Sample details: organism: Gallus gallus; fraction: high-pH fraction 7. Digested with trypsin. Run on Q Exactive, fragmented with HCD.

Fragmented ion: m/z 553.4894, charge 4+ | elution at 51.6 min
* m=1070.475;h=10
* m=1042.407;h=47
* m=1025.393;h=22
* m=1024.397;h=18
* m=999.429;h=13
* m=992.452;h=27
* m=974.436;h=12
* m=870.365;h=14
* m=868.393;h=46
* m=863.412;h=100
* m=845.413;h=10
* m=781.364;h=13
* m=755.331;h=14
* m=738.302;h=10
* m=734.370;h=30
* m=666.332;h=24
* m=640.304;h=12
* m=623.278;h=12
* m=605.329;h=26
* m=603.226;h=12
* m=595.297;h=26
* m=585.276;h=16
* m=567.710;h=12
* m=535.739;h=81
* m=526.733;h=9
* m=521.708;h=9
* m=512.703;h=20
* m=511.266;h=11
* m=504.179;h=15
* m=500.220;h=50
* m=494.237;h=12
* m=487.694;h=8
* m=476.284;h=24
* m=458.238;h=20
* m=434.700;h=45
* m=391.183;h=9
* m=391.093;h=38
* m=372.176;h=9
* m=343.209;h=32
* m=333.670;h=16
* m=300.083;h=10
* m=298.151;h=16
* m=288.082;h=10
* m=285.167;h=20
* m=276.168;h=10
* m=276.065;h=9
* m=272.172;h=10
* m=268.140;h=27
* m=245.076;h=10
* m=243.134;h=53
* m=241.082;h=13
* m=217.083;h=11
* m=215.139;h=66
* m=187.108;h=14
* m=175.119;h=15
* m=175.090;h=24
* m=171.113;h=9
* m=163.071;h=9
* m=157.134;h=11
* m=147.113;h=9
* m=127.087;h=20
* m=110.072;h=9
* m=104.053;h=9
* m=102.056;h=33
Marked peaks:
- 175.119: y_1 +R
- 272.172: y_2 +P
- 343.209: y_3 +A
- 458.238: y_4 +D
- 595.297: y_5 +H
- 298.151: y_5²⁺
- 666.332: y_6 +A
- 333.670: y_6²⁺
- 781.364: y_7 +D
- 391.183: y_7²⁺
- 868.393: y_8 +S
- 434.700: y_8²⁺
- 999.429: y_9 +M
- 500.220: y_9²⁺
- 1070.475: y_10 +A
- 535.739: y_10²⁺
- 585.276: y_11²⁺ +V
- 285.167: b_2 +QR
- 511.266: b_4 +PE
- 640.304: b_5 +E
- 755.331: b_6 +D
- 870.365: b_7 +D
- 1042.407: b_9 +GD
- 521.708: b_9²⁺
- 526.733: y_10-H2O²⁺
- 268.140: b_2-NH3
- 494.237: b_4-NH3
- 623.278: b_5-NH3
- 738.302: b_6-NH3
- 1024.397: b_9-H2O
- 512.703: b_9-H2O²⁺
- 171.113: internal-VA
- 217.083: internal-ED-CO
- 245.076: internal-ED
- 288.082: internal-DDG
- 102.056: imm E
- 104.053: imm M
- 110.072: imm H
- 1025.393: b_9-H2O M+1
First choice: QRPEEDDGDVAMSDAHDAPR
Estimated probability: 0.99
Modified residues: none
Precursor error: -0.4 ppm
Bonds covered: 16 of 19
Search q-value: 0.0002
Protein's organism: Gallus gallus
Precursor neutral mass: 2209.928 Da
Likely also present: LEEEESLTR (2+), giving b_2 243.134, y_2 276.168, b_3 372.176, y_4 476.284, y_5 605.329, y_6 734.370, y_7 863.412, y_8 992.452